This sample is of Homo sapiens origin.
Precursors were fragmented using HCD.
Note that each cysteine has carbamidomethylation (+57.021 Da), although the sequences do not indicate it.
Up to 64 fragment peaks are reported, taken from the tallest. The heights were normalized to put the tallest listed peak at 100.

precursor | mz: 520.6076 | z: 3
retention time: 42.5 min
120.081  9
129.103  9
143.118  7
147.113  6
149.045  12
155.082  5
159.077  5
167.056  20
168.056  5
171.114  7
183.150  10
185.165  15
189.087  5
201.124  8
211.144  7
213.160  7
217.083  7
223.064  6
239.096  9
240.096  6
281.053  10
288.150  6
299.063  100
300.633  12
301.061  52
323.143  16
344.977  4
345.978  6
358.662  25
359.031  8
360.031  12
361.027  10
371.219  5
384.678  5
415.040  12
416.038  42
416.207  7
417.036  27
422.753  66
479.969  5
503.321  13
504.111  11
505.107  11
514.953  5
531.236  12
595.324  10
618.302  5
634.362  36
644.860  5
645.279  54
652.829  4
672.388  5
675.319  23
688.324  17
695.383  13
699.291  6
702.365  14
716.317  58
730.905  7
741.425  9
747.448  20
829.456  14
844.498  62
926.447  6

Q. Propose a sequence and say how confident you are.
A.
1. RMQDNAPLMTALAK - almost certain

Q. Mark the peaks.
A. 147.113 y1; 503.321 y5; 634.362 y6; 747.448 y7; 844.498 y8; 422.753 y8^2; 288.150 b2; 416.207 b3; 531.236 b4; 645.279 b5; 323.143 b5^2; 716.317 b6; 358.662 b6^2; 926.447 b8; 129.103 y1-18; 201.124 y2-17; 699.291 b6-17; 688.324 a6; 183.150 int. PL-28; 211.144 int. PL